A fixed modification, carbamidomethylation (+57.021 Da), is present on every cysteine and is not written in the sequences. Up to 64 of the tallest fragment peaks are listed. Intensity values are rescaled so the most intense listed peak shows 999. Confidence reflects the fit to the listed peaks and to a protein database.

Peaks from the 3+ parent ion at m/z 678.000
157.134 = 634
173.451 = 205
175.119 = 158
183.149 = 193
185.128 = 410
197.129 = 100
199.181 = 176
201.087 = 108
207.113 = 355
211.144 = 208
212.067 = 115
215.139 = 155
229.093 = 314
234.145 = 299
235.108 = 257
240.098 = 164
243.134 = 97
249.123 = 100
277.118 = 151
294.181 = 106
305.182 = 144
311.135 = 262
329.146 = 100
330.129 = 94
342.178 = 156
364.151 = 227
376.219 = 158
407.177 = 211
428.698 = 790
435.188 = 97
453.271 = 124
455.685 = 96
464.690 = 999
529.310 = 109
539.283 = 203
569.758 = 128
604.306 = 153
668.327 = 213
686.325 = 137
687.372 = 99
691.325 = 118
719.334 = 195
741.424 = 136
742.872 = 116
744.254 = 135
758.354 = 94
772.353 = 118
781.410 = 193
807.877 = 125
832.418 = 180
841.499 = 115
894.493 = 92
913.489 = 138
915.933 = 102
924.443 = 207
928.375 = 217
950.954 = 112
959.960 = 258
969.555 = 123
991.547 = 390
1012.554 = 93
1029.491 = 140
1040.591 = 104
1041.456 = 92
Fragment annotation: 234.145 -> y2 +SK; 305.182 -> y3 +A; 376.219 -> y4 +A; 539.283 -> y5 +Y; 668.327 -> y6 +E; 781.410 -> y7 +I; 894.493 -> y8 +L; 991.547 -> y9 +P; 686.325 -> y12++ +ND(ca)I; 742.872 -> y13++ +I; 924.443 -> y16++ +SFE; 959.960 -> y17++ +A; 185.128 -> b2 +IA; 928.375 -> b8; 1041.456 -> b9 +I; 915.933 -> y16-NH3++; 950.954 -> y17-H2O++; 157.134 -> a2; 364.151 -> int SFE; 435.188 -> int ASFE; 453.271 -> int PLIE; 687.372 -> int PLIEYA
Best match: IASFEINDIPLIEYAASK plus a calcium ion in place of two protons (+37.947 Da), site not determined
Confidence in the match: fairly high
From protein: Pseudaminic acid synthase (pseI, D5RFF8)
Protein's organism: Fusobacterium nucleatum

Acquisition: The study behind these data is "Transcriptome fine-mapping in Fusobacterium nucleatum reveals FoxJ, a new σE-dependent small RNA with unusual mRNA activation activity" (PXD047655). The sample analysed here came from Fusobacterium nucleatum subsp. nucleatum ATCC 23726. Sample conditions: strain: ATCC 23726; material: cells; genome: NZ_CP028109.1. Digested with trypsin. Acquired on Orbitrap Fusion with HCD.